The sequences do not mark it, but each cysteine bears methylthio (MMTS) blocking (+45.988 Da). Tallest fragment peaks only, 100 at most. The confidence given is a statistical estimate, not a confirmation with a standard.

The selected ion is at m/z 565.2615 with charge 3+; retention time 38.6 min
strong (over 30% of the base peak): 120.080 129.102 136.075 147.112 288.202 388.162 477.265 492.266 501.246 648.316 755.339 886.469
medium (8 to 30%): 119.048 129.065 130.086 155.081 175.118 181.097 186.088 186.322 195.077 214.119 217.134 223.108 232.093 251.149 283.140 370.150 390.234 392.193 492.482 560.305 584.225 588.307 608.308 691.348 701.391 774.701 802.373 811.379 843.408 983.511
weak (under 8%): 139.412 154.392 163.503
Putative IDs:
#1 SYHIFYQM[Oxidation]MSGSVK | very strong, 98%
PTMs: oxidation on M8
Precursor error: -0.8 ppm
Backbone bonds with an ion: 9 of 13
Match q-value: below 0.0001
Residues whose order the peaks leave open: S1-H3, G11-V13
Fragment matches: y_1 147.11 | y_4 390.23 | y_5 477.27 | y_6 608.31 | y_7 755.34 | b_3 388.16 | b_4 501.25 | b_5 648.32 | b_6 811.38 | y_1-18 129.10 | y_1-17 130.09 | y_7-64 691.35 | b_3-18 370.15 | a_2 223.11 | int SGS 232.09 | int HI 251.15 | immonium F 120.08 | immonium Y 136.08

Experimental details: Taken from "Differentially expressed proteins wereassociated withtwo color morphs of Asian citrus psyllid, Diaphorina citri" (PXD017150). The sample material stems from Diaphorina citri. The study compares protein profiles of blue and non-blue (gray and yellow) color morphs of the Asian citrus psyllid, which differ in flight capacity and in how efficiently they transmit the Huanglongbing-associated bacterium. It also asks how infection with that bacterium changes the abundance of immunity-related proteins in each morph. Whole psyllids cryoground, TCA/acetone precipitation, urea/TEAB resuspension, DTT reduction, MMTS alkylation, trypsin digestion, MCX SPE cleanup; LC-MS/MS on a Q Exactive. The proteins had been digested by trypsin. Spectra from Q Exactive.